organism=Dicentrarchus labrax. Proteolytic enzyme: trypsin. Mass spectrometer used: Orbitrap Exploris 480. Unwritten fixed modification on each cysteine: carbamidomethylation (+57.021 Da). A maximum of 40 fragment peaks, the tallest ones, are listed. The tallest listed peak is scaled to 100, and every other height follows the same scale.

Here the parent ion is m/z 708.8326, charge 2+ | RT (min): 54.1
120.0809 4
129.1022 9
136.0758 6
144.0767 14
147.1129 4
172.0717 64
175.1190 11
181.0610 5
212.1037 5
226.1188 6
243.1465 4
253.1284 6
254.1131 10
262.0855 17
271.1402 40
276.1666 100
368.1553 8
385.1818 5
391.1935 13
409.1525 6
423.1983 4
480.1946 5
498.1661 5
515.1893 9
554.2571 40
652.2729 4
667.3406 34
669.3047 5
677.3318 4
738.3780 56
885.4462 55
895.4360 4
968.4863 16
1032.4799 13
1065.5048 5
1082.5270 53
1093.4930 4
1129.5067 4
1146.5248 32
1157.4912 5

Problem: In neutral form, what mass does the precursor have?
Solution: Multiplying (m/z − 1.00728) by 2 gives a neutral mass of 1415.651 Da.

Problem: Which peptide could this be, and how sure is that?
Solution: NGVNM(+15.99)FAIYDTR [firm]

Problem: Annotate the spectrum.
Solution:
175.1190 y1
276.1666 y2
391.1935 y3
554.2571 y4
667.3406 y5
738.3780 y6
885.4462 y7
1032.4799 y8
1146.5248 y9
172.0717 b2
271.1402 b3
385.1818 b4
968.4863 y8-64
1082.5270 y9-64
1129.5067 y9-17
253.1284 b3-18
254.1131 b3-17
368.1553 b4-17
515.1893 b5-17
144.0767 a2
243.1465 a3
262.0855 internal NM(+15.99)
409.1525 internal NM(+15.99)F
480.1946 internal NM(+15.99)FA
120.0809 immonium F
136.0758 immonium Y

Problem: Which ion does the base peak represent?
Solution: You are looking at y2 at m/z 276.1666, which corresponds to the last 2 residues (TR), charge 1+.